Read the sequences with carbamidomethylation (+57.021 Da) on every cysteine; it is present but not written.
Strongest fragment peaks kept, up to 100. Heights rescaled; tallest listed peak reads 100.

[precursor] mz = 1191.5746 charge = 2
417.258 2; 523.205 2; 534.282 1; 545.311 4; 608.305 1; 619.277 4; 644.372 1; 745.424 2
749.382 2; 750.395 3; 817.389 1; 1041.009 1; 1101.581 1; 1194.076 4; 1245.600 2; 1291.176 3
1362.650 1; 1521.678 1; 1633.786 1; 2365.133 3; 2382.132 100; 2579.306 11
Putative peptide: NTSGYLLLCDGSNNQTVQELR, 90%
Calculated mass: 2381.1281 Da
Explained intensity: 79%
Cleavages seen: 7 of 20
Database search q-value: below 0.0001
Organism: Flavobacterium johnsoniae
Precursor neutral mass: 2381.135 Da
Peak identities: 523.205 b5; 545.311 y4; 619.277 b6-NH3; 644.372 y5; 745.424 y6; 749.382 b7; 817.389 y14^2+; 1101.581 y9; 1245.600 y11; 1633.786 y14; 2382.132 p

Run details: The sample comes from Flavobacterium johnsoniae. The peptides result from digestion with trypsin. The data come from timsTOF Pro.